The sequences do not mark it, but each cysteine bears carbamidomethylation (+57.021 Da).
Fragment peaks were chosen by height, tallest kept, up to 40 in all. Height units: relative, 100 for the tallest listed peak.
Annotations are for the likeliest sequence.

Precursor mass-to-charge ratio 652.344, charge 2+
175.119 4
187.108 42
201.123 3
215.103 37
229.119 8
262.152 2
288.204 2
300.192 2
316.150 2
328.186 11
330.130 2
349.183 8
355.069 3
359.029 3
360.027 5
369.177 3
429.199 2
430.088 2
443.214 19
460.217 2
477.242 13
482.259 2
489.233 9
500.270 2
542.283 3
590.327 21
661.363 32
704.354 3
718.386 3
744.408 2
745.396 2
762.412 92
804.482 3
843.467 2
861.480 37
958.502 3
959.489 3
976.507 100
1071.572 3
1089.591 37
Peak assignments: 175.119 y(1), 187.108 a(2), 201.123 int VT, 215.103 b(2), 229.119 int ID, 262.152 y(2), 300.192 a(3), 316.150 int DVT, 328.186 b(3), 349.183 y(3), 443.214 b(4), 460.217 y(4)-NH3, 477.242 y(4), 542.283 b(5), 590.327 y(5), 661.363 y(6), 744.408 y(7)-H2O, 762.412 y(7), 843.467 y(8)-H2O, 861.480 y(8), 958.502 y(9)-H2O, 959.489 y(9)-NH3, 976.507 y(9), 1071.572 y(10)-H2O, 1089.591 y(10)
Assignment: DVIDVTALQSSR [very high]
Modifications: none | Share of listed intensity explained: 91% | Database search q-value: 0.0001 | Source protein: Cyclin-Q (LOC113494801, A0A7E5VL73) | Taxon: Trichoplusia ni

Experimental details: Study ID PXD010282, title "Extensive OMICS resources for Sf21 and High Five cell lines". The study's record names Spodoptera frugiperda and Trichoplusia ni. Proteins were cut into peptides with trypsin. Fragment m/z values are singly charged equivalents where a charge could be assigned, and as recorded otherwise.